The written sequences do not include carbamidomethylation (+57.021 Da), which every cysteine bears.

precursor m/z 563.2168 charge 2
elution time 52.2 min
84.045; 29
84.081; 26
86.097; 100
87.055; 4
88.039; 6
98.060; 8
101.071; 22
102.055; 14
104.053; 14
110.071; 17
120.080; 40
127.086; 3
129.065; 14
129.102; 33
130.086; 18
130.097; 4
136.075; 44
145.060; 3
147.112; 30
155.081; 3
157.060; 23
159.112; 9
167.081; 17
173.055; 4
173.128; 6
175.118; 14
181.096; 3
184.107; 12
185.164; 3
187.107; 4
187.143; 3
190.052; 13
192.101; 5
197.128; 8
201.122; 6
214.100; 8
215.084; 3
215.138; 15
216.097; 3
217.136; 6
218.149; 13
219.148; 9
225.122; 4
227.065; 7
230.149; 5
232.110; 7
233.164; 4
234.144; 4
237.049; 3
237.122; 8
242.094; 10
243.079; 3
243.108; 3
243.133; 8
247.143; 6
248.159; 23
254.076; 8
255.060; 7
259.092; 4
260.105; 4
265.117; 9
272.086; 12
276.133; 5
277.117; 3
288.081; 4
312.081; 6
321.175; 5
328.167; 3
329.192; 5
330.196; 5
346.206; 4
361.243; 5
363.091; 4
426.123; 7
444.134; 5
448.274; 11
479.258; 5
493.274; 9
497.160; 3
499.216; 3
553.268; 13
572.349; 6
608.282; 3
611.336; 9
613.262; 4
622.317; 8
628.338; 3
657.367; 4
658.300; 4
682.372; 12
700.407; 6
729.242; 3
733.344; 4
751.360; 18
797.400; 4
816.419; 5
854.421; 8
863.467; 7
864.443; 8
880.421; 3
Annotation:
- y1, 147.11
- y2, 234.14
- y3, 321.18
- y6, 658.30
- b1, 190.05
- y1-H2O, 129.10
- y1-NH3, 130.09
- immonium K-NH3, 84.08
- immonium M, 104.05
- immonium Y, 136.08
Assignment: [Acetyl]-M[Oxidation]MM[Oxidation]SSYSSK 60%; [Acetyl]-M[Oxidation]M[Oxidation]MSSYSSK 20%; [Acetyl]-MM[Oxidation]M[Oxidation]SSYSSK 5%
These differ only in where the modification sits.
Measured neutral mass: 1124.419 Da

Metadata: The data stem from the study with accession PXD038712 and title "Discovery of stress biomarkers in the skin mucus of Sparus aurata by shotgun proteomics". The sample was obtained from Sparus aurata. Digestion enzyme: trypsin. Source instrument: Q Exactive.